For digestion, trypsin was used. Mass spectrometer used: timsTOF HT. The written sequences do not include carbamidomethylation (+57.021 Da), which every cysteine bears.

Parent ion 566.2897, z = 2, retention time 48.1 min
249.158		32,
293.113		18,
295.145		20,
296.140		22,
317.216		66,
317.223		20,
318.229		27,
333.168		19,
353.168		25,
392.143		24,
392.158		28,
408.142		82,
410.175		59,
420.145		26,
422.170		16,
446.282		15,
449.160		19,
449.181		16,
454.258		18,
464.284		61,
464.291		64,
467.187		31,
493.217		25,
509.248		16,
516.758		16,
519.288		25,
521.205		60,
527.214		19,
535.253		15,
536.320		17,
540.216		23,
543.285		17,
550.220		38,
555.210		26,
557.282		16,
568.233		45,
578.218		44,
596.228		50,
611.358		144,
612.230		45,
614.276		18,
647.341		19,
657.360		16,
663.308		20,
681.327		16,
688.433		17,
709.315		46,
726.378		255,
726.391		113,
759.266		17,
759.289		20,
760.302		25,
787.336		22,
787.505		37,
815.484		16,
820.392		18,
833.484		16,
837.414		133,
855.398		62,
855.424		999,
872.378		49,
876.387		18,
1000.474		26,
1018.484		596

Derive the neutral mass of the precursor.
1130.565 Da, i.e. (m/z − 1.00728) × 2.

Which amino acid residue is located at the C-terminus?
K, lysine.

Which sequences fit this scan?
IYEDFFGIK, probability 99%

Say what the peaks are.
y3 = 317.216, y4 = 464.284, y5 = 611.358, y6 = 726.378, y7 = 855.424, y8 = 1018.484, b7 = 872.378, y7-H2O = 837.414, y8-H2O = 1000.474, a2 = 249.158, precursor-H2O(2+) = 557.282, internal YE = 293.113, internal FF = 295.145, internal EDF = 392.143, internal DFFG = 467.187

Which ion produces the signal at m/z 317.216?
The m/z 317.216 peak is y3, meaning the last 3 residues (GIK), charge 1+.

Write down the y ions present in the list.
y3, y4, y5, y6, y7 and y8.